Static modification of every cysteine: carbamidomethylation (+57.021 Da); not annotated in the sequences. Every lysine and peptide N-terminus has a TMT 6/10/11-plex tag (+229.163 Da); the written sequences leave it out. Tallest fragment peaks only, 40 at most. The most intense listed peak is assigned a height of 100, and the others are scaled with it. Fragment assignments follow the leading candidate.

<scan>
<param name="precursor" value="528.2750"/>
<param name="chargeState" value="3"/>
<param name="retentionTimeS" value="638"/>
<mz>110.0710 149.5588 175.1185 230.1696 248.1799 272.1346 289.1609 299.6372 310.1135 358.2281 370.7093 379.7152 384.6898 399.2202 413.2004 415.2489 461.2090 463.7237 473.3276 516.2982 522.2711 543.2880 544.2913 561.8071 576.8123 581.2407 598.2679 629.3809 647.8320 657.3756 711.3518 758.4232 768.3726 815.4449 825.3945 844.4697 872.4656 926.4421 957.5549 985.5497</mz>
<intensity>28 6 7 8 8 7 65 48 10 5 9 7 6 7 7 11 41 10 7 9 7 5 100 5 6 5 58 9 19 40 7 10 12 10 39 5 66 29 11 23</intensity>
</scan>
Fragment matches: y1 +R = 175.1185, y2 +N = 289.1609, y4 +GD = 461.2090, y5 +H = 598.2679, y5^2 = 299.6372, y6 +I = 711.3518, y7 +G = 768.3726, y7^2 = 384.6898, y8 +G = 825.3945, y8^2 = 413.2004, y9 +T = 926.4421, y9^2 = 463.7237, b2 +GA = 358.2281, b3 +G = 415.2489, b4 +E = 544.2913, b5 +I = 657.3756, b6 +T = 758.4232, b7 +G = 815.4449, b8 +G = 872.4656, b9 +I = 985.5497, b10^2 +H = 561.8071, b12^2 +GD = 647.8320, y2-NH3 = 272.1346, y5-NH3 = 581.2407, a4 = 516.2982, a5 = 629.3809, a8 = 844.4697, a9 = 957.5549, prec-H2O^3 = 522.2711, HGD internal = 310.1135, Imm-H = 110.0710, whole tag = 230.1696
First choice: GAGEITGGIHGDNR (firm, 99%)
PTMs: only the fixed ones
Molecular formula: C62[13C]4H108N21[15N]O23
Bonds covered: 11 of 13
Precursor neutral mass: 1581.803 Da
Termini: one end was not made by the enzyme
Order taken from the database: G1-A2, G11-D12

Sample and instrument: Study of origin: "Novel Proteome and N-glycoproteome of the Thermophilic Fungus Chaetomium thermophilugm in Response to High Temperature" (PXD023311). Sample: Thermochaetoides thermophila. The digestion used trypsin. Setup: Q Exactive Plus, HCD.